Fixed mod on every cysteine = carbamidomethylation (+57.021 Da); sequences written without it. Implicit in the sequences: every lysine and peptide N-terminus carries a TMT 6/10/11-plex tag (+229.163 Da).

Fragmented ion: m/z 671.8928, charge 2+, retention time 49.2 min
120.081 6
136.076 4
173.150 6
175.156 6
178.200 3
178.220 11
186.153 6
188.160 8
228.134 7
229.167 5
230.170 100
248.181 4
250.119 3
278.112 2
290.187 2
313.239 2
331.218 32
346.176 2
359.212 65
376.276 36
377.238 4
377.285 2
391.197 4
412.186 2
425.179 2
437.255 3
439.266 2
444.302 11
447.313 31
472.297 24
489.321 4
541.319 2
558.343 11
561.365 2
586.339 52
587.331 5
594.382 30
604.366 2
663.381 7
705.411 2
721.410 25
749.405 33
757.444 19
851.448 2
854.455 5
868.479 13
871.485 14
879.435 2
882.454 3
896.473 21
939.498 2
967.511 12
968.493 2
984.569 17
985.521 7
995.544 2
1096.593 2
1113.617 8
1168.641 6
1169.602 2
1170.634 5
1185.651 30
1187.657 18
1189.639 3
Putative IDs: {"ELNYFAK": "99%"}
Mods: only the fixed ones; Formula: C58[13C]8H101N11[15N]2O16; Monoisotopic mass: 1341.7698 Da; Error: +0.9 ppm; Intensity explained: 77%; Bonds covered: 6 of 6; Protein match: Phosphoglycerate kinase 1 (Pgk1, P09411); Residues the ladder does not order: none
Annotation: imm. F (120.081) | imm. Y (136.076) | int. LN (228.134) | tag ion (230.170) | int. NY-CO (250.119) | int. NY (278.112) | a1 (331.218) | b1 (359.212) | y1 (376.276) | int. LNY (391.197) | int. NYF (425.179) | a2 (444.302) | y2 (447.313) | b2 (472.297) | a3 (558.343) | b3 (586.339) | y3 (594.382) | precursor-NH3(2+) (663.381) | a4 (721.410) | b4 (749.405) | y4 (757.444) | y5-NH3 (854.455) | a5 (868.479) | y5 (871.485) | b5 (896.473) | b6 (967.511) | y6 (984.569)

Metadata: Sample organism: Mus musculus. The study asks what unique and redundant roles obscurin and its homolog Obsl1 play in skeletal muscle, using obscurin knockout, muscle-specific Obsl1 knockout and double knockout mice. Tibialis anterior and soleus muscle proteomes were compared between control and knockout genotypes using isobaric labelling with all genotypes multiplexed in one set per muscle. Experimental condition: run type: fraction series; material: tibialis anterior muscle. The digest was prepared with trypsin. Measured on LTQ Orbitrap Elite (HCD).